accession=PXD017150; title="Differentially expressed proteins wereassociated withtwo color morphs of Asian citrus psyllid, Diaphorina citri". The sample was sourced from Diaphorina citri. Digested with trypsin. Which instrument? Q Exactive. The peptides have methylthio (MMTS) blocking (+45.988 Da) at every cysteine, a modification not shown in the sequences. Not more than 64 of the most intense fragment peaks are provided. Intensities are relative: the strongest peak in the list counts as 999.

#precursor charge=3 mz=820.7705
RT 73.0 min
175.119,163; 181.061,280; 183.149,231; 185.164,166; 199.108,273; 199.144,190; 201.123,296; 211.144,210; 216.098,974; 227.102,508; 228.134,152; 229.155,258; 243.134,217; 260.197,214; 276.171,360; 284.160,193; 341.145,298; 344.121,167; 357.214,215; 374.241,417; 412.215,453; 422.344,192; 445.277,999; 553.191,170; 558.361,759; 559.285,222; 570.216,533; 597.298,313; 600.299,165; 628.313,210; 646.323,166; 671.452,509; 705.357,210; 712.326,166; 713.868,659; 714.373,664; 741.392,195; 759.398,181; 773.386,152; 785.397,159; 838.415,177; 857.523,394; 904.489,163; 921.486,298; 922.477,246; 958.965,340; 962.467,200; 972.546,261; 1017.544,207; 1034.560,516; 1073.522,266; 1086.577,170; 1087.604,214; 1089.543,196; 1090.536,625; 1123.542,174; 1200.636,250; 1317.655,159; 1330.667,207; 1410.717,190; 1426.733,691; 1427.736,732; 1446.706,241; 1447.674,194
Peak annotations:
m/z 260.197: y_2
m/z 374.241: y_3
m/z 445.277: y_4
m/z 558.361: y_5
m/z 671.452: y_6
m/z 857.523: y_7
m/z 972.546: y_8
m/z 1200.636: y_10
m/z 1426.733: y_12
m/z 713.868: y_12++
m/z 276.171: b_2
m/z 921.486: b_8
m/z 1034.560: b_9
m/z 357.214: y_3-NH3
m/z 705.357: y_12-NH3++
m/z 1017.544: b_9-NH3
m/z 284.160: PSV internal
m/z 341.145: PEN internal
m/z 344.121: NND internal
m/z 559.285: PSVQF internal
m/z 570.216: PENND internal
m/z 646.323: PSVQFS internal
m/z 714.373: y_12++ isotope
m/z 1427.736: y_12 isotope
Proposed sequence: FKPSVQFSIPENNDWLIANLK
Confidence in the match: near certain, 99%
Mods: none
Theoretical neutral mass: 2459.2849 Da
Precursor mass error: +1.9 ppm
Backbone bonds with an ion: 11 of 20
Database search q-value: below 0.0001
From protein: Aminopeptidase N (LOC103509111, A0A3Q0IST3)
Measured neutral mass: 2459.290 Da